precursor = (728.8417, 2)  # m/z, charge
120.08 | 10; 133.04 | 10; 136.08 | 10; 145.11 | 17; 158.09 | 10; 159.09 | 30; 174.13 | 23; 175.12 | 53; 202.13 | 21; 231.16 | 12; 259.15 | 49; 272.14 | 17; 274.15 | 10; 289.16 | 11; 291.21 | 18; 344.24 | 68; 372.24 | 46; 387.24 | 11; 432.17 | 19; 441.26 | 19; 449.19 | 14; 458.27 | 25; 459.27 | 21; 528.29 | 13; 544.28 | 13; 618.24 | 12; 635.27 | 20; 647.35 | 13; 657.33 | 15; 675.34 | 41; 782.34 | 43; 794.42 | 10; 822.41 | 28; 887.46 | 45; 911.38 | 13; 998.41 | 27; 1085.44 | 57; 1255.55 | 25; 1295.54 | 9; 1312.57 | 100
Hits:
#1 [+144.1021]-GGLSSEFWC[+57.0215]NR: secure, 99%
Modifications: an iTRAQ 4-plex tag on the N-terminus and carbamidomethylation on C9; Elemental formula: C60[13C]3H93N18[15N]O19S; Calculated mass: 1455.6687 Da; Mass error: +0.1 ppm; Intensity explained: 76%; Cleavages seen: 10 of 10; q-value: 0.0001; From protein: Acrosin-binding protein (Acrbp, Q3V140); Residues: 432-442; Taxon: Mus musculus; Neutral mass: 1455.669 Da
Explained peaks:
| m/z | ion |
|---|---|
| 344.24 | a_3 |
| 1085.44 | y_8 |
| 175.12 | y_1 |
| 259.15 | b_2 |
| 372.24 | b_3 |
| 782.34 | y_5 |
| 675.34 | b_6 |
| 159.09 | imm W |
| 822.41 | b_7 |
| 998.41 | y_7 |
| 1255.55 | y_10 |
| 174.13 | a_1 |
| 459.27 | b_4 |
| 202.13 | b_1 |
| 635.27 | y_4 |
| 432.17 | y_3-17 |
| 441.26 | b_4-18 |
| 145.11 | cleaved tag |
| 272.14 | y_2-17 |
| 657.33 | b_6-18 |
| 449.19 | y_3 |
| 911.38 | y_6 |
| 528.29 | b_5-18 |
| 647.35 | a_6 |
| 231.16 | a_2 |
| 618.24 | y_4-17 |
| 289.16 | y_2 |
| 158.09 | y_1-17 |
| 794.42 | a_7 |
| 133.04 | imm C(cam) |
| 120.08 | imm F |

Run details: Species sampled: Mus musculus. Conditions of this sample: material: sperm; itraq mix: Cmtm4 knockout and wild type. Digestion was done with trypsin. MS instrument: Q Exactive.